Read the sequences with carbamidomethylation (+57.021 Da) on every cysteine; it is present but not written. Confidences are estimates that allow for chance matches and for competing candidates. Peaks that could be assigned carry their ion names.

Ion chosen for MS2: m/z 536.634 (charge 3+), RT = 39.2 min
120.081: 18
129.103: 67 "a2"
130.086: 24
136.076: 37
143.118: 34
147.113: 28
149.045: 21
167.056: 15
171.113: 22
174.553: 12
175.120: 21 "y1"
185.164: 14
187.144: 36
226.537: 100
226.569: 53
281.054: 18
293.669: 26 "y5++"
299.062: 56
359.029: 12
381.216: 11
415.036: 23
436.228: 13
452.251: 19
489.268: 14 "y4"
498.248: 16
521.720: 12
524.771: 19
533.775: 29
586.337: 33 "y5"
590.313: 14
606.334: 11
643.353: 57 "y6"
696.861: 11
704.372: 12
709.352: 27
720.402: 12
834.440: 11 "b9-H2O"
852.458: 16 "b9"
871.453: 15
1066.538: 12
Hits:
  GVLHSVTGTLGPSQVR, probable
Chemical formula: C69H118N22O22 | Cleavages seen: 5 of 15 | Protein match: TauD/TfdA-like domain-containing protein (FOMPIDRAFT_63970, S8DJ16) | Observed mass: 1606.880 Da | Stretches of unproven order: G1-T9, S13-V15

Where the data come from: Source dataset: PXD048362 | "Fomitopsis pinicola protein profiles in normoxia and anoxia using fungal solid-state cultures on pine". Species of origin: Fomitopsis pinicola. Digestion of the proteins employed trypsin. Instrument: Orbitrap Exploris 480.